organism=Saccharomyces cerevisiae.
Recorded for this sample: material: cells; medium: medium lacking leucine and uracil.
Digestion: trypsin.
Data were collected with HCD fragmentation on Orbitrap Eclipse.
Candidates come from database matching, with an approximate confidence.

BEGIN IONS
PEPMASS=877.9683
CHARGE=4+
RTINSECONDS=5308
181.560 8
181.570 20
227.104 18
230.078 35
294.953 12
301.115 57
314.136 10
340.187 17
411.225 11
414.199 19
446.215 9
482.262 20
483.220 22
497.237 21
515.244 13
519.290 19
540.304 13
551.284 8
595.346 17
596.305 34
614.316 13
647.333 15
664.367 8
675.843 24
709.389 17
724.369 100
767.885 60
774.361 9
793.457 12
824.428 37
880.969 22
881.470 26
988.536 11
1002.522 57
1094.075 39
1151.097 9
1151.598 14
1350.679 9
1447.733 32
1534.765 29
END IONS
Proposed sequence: NDAITVPEIAALNPDTLLISPGPGHPK(ac)TDSGISR - strong, 90%
Molecular formula: C153H250N42O52 | Monoisotopic mass: 3507.8209 Da | Mass error: +6.6 ppm | Share of listed intensity explained: 86% | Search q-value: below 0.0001 | Precursor neutral mass: 3507.844 Da | Stretches of unproven order: N1-D2, P7-L12, P14-D15, T16-L17, P23-H25, P26-D29, S30-R34
Identified fragments: {"y5": 519.290, "y9": 1002.522, "y12++": 647.333, "y13": 1350.679, "y13++": 675.843, "y14": 1447.733, "y14++": 724.369, "y15++": 767.885, "y16++": 824.428, "y17++": 880.969, "y21++": 1094.075, "y22++": 1151.097, "b2": 230.078, "b3": 301.115, "b4": 414.199, "b5": 515.244, "b6": 614.316, "b15": 1534.765, "b5-H2O": 497.237, "b6-H2O": 596.305, "PE internal": 227.104, "PDT internal": 314.136, "PEI internal": 340.187, "PEIA internal": 411.225, "PGPGH internal": 446.215, "PEIAA internal": 482.262, "PDTLL internal": 540.304, "PEIAAL internal": 595.346, "y17++ iso1": 881.470, "y22++ iso1": 1151.598}